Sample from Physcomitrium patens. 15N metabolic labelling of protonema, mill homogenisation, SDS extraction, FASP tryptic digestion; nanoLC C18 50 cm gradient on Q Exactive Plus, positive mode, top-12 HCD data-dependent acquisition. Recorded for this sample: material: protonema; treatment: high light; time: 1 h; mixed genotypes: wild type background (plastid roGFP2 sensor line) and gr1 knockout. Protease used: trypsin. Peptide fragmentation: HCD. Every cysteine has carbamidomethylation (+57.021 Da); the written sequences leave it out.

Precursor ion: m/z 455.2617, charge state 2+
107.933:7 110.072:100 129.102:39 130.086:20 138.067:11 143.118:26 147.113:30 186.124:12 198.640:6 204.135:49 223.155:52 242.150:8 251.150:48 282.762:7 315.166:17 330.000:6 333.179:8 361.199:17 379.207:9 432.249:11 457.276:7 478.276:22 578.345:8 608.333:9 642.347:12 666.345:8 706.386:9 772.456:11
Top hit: HLQVVEGK
Match confidence: 0.98
Theoretical neutral mass: 908.5080 Da
Matched intensity: 83%
Cleavages seen: 7 of 7
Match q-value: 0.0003
Protein: Alpha-1,4 glucan phosphorylase (LOC112283731, A0A2K1KEE7)
Residues: 398-405
Taxon: Physcomitrium patens
Explained peaks: immonium H (110.072); y1-H2O (129.102); y1-NH3 (130.086); y1 (147.113); y2-H2O (186.124); y2 (204.135); a2 (223.155); int. LQ (242.150); b2 (251.150); y3-H2O (315.166); y3 (333.179); b3-H2O (361.199); b3 (379.207); y4 (432.249); b4 (478.276); y6-NH3 (642.347); b6 (706.386); y7 (772.456)